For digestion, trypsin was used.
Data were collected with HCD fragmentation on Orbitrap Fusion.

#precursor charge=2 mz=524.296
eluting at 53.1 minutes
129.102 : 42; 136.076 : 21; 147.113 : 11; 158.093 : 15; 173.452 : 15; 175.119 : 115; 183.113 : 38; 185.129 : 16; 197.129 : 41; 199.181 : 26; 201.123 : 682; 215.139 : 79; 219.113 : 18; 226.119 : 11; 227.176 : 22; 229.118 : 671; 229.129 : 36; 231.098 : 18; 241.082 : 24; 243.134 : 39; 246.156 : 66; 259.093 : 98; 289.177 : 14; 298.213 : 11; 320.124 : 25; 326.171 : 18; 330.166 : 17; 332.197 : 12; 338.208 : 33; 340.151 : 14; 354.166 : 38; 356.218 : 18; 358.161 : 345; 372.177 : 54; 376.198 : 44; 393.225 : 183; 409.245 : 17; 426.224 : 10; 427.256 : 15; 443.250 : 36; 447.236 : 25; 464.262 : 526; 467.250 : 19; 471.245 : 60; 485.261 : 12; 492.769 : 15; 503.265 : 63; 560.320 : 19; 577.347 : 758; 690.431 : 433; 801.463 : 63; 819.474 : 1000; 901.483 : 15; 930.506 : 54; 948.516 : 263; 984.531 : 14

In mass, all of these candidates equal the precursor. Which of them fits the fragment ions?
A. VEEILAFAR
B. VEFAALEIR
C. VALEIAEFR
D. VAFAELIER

A

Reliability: near certain
Annotated peaks:
m/z 158.093: y1-17
m/z 175.119: y1
m/z 185.129: int(LA)
m/z 199.181: int(IL-28)
m/z 201.123: a2
m/z 215.139: int(EI-28)
m/z 219.113: int(AF)
m/z 227.176: int(IL)
m/z 229.118: b2
m/z 229.129: y2-17
m/z 231.098: int(EE-28)
m/z 241.082: int(EE-18)
m/z 243.134: int(EI)
m/z 246.156: y2
m/z 259.093: int(EE)
m/z 289.177: y5(2+)
m/z 298.213: int(ILA)
m/z 330.166: a3
m/z 332.197: int(LAF)
m/z 338.208: int(EIL-18)
m/z 340.151: b3-18
m/z 354.166: int(EEI-18)
m/z 356.218: int(EIL)
m/z 358.161: b3
m/z 372.177: int(EEI)
m/z 376.198: y3-17
m/z 393.225: y3
m/z 427.256: int(EILA)
m/z 443.250: a4
m/z 447.236: y4-17
m/z 464.262: y4
m/z 471.245: b4
m/z 485.261: int(EEIL)
m/z 560.320: y5-17
m/z 577.347: y5
m/z 690.431: y6
m/z 801.463: y7-18
m/z 819.474: y7
m/z 930.506: y8-18
m/z 948.516: y8